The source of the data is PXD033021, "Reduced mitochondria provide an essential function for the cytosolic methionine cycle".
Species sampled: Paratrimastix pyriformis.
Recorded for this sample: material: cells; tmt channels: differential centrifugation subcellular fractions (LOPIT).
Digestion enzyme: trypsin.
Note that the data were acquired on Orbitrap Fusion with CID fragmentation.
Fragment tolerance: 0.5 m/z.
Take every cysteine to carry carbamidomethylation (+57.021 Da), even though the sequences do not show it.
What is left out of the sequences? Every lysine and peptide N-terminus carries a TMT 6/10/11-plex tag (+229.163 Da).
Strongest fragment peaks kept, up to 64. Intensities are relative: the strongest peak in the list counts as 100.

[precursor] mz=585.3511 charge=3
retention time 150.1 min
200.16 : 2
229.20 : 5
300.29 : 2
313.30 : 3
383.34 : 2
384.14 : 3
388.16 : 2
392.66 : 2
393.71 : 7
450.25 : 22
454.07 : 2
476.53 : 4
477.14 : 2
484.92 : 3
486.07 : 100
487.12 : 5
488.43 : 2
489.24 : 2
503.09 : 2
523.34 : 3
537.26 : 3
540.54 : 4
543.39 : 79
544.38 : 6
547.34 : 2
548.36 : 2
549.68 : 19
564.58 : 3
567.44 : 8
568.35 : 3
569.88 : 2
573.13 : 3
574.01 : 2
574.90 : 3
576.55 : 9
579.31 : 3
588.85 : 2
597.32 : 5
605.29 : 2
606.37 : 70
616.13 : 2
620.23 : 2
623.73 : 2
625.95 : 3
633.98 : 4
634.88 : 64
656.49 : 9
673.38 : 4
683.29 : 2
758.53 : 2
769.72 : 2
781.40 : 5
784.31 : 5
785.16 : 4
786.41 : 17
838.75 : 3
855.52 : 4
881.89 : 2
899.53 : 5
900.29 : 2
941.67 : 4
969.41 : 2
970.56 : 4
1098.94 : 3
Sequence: ASLDGLLAQLGPTLR, probability 99%
Elemental formula: C75[13C]4H137N20[15N]O23
Theoretical neutral mass: 1753.0301 Da
Matched intensity: 74%
Backbone bonds with an ion: 8 of 14
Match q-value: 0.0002
Order not fixed by the main ion series: A1-D4, P12-R15
Annotation: 543.39 (y5), 656.49 (y6), 784.31 (y7), 392.66 (y7++), 855.52 (y8), 484.92 (y9++), 569.88 (y11++), 673.38 (b5), 786.41 (b6), 899.53 (b7), 450.25 (b7++), 970.56 (b8), 549.68 (b9++), 606.37 (b10++), 634.88 (b11++), 486.07 (b8++ or y4), 544.38 (y5 isotope)